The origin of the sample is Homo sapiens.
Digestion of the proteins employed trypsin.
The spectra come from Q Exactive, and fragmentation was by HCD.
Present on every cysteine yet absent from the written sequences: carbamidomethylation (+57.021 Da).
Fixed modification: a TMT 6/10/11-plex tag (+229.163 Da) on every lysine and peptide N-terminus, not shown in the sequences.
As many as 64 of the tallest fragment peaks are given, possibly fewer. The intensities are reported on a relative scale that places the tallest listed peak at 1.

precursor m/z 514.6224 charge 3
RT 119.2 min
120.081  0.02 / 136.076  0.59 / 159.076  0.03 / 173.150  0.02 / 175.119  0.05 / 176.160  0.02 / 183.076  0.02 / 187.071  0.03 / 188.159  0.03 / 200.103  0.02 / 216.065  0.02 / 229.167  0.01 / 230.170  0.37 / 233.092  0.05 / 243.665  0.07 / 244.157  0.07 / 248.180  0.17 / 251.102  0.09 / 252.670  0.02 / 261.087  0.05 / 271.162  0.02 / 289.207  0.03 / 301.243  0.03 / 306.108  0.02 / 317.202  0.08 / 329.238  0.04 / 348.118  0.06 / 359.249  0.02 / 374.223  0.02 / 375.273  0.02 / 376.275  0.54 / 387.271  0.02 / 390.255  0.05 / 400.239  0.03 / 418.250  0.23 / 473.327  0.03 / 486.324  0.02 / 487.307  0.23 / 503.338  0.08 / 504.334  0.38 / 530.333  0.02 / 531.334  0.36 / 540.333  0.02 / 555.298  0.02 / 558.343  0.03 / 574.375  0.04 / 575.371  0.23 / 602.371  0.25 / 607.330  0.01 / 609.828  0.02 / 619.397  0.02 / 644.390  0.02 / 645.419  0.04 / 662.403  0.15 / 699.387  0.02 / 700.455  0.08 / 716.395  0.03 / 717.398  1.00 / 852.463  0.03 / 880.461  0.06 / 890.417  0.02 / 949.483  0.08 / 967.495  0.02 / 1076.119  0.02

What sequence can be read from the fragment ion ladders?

Precursor: m/z 514.6224; charge: 3+; neutral mass: 1540.845 Da.

y ions: C-terminus first, starting mass water plus a proton (19.018):
y1 376.275: +357.257 = K(+229.16)
y2 504.334: +128.059 = Q
y3 575.371: +71.037 = A
y4 662.403: +87.032 = S
From the final y ion to the full peptide (MH+): 879.45 = an unread stretch

b ions read from the N-terminal end; the starting point is a proton (1.007):
b1 317.202: +316.195 = S with the terminal +229.16
b2 418.250: +101.048 = T
b3 531.334: +113.084 = L/I
b4 602.371: +71.037 = A
b5 717.398: +115.027 = D
b6 880.461: +163.063 = Y
b7 967.495: +87.034 = S
End of the b ladder to MH+ - H2O: 556.35 = an unread stretch

STLADYSAQK is the matched peptide, and its calculated mass is 1540.850 Da. These steps cannot tell L from I.

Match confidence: very high
Identified fragments:
136.076: Y immonium
159.076: int SA
187.071: int AD
200.103: int AQ
230.170: intact tag
233.092: int YS-H2O
244.157: y2-NH3++
251.102: int YS
252.670: y2++
289.207: a1+
317.202: b1+
359.249: y1-NH3+
376.275: y1+
390.255: a2+
400.239: b2-H2O+
418.250: b2+
486.324: y2-H2O+
487.307: y2-NH3+
503.338: a3+
504.334: y2+
531.334: b3+
558.343: y3-NH3+
574.375: a4+
575.371: y3+
602.371: b4+
644.390: y4-H2O+
662.403: y4+
699.387: b5-H2O+
717.398: b5+
852.463: a6+
880.461: b6+
949.483: b7-H2O+
967.495: b7+